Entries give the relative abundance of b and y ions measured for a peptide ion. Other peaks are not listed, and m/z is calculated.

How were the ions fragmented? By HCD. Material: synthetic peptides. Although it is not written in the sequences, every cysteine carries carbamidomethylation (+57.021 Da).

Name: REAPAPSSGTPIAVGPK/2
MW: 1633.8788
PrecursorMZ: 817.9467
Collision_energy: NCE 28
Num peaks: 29
147.113 7 y1
244.166 52 y2
286.151 5 b2
301.187 100 y3
357.188 6 b3
400.255 38 y4
471.293 29 y5
477.736 7 b10++
525.278 16 b5
526.262 10 b11++
555.811 3 y12++
582.804 10 b12++
618.323 16 b13++
639.856 2 y14++
667.857 3 b14++
675.375 2 y15++
681.429 19 y7
696.367 4 b15++
709.363 4 b7
839.499 3 y9
853.416 5 b9
954.464 35 b10
1110.615 10 y12
1164.601 21 b12
1235.638 37 b13
1278.705 7 y14
1334.706 68 b14
1349.742 4 y15
1391.728 53 b15

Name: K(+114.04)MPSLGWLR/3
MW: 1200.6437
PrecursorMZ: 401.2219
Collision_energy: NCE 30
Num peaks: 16
175.119 17 y1
237.645 2 y3++
266.156 2 y4++
288.203 27 y2
322.698 1 y5++
374.186 17 b2
414.740 8 y7++
471.238 2 b3
474.282 19 y3
514.273 3 b8++
531.304 100 y4
558.270 15 b4
644.388 24 y5
728.376 1 b6
731.420 25 y6
828.473 16 y7

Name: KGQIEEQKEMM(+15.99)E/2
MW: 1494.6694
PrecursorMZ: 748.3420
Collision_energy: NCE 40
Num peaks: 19
148.060 18 y1
186.124 38 b2
295.096 100 y2
314.182 76 b3
426.136 27 y3
427.266 47 b4
535.777 36 b9++
556.309 31 b5
601.298 24 b10++
683.274 31 y5
684.294 4 y11++
685.352 42 b6
811.332 9 y6
813.410 53 b7
940.375 7 y7
941.505 22 b8
1069.418 7 y8
1070.548 11 b9
1201.588 7 b10

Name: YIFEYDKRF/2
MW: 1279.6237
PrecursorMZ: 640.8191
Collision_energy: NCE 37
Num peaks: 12
166.086 28 y1
277.155 23 b2
322.187 11 y2
364.690 3 y5++
429.211 6 y6++
450.282 100 y3
502.745 8 y7++
565.309 11 y4
728.373 28 y5
857.415 53 y6
1004.484 85 y7
1117.568 9 y8

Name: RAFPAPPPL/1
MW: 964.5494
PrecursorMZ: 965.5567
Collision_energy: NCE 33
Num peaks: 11
228.146 3 b2
229.155 10 y2
326.207 30 y3
375.214 12 b3
423.260 100 y4
472.267 3 b4
543.304 40 b5
591.350 4 y6
640.357 4 b6
738.419 8 y7
834.462 3 b8

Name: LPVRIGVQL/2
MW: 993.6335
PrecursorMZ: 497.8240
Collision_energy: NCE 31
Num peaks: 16
132.102 35 y1
211.144 20 b2
260.160 24 y2
318.713 5 b6++
368.247 6 b7++
432.277 19 b8++
441.282 90 y8++
466.314 19 b4
529.334 3 y5
579.398 6 b5
636.419 20 b6
685.436 28 y6
735.488 95 b7
784.504 67 y7
863.546 40 b8
881.557 100 y8

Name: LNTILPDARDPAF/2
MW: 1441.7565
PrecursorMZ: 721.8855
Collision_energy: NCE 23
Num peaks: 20
166.086 1 y1
228.134 15 b2
329.182 31 b3
334.176 5 y3
442.266 43 b4
444.714 6 y8++
449.203 2 y4
501.256 6 y9++
555.350 24 b5
605.304 2 y5
608.322 4 y11++
639.346 6 b12++
676.341 10 y6
791.368 2 y7
888.421 100 y8
994.568 1 b9
1001.505 32 y9
1109.595 3 b10
1114.589 6 y10
1215.637 5 y11

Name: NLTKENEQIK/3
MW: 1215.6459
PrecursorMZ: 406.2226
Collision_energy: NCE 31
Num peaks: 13
147.113 62 y1
228.134 7 b2
260.197 35 y2
329.182 2 b3
388.255 18 y3
444.743 58 y7++
495.267 88 y8++
517.298 21 y4
551.809 9 y9++
631.341 28 y5
760.384 100 y6
888.479 12 y7
989.526 2 y8

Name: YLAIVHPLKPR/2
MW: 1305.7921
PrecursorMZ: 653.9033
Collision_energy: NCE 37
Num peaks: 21
175.119 8 y1
272.172 15 y2
277.155 55 b2
305.705 6 y5++
348.192 54 b3
374.235 13 y6++
400.267 6 y3
423.769 2 y7++
461.276 7 b4
480.311 2 y8++
513.351 7 y4
515.830 7 y9++
560.344 2 b5
572.372 3 y10++
610.404 100 y5
697.403 3 b6
747.462 52 y6
846.531 42 y7
959.615 17 y8
1030.652 33 y9
1143.736 2 y10

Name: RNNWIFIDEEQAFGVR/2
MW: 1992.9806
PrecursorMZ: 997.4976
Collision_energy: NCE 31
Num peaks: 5
175.119 40 y1
684.358 20 b5
935.458 100 y8
1059.537 80 b8
1317.622 20 b10

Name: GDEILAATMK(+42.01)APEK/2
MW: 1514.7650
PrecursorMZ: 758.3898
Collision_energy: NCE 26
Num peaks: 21
147.113 4 y1
173.056 14 b2
276.155 1 y2
302.098 53 b3
373.208 42 y3
415.182 42 b4
444.245 28 y4
528.266 15 b5
551.302 1 y10++
599.304 15 b6
614.351 21 y5
670.341 11 b7
745.391 27 y6
771.388 5 b8
846.439 55 y7
917.476 78 y8
988.513 100 y9
1072.534 3 b10
1101.597 57 y10
1143.571 3 b11
1214.681 4 y11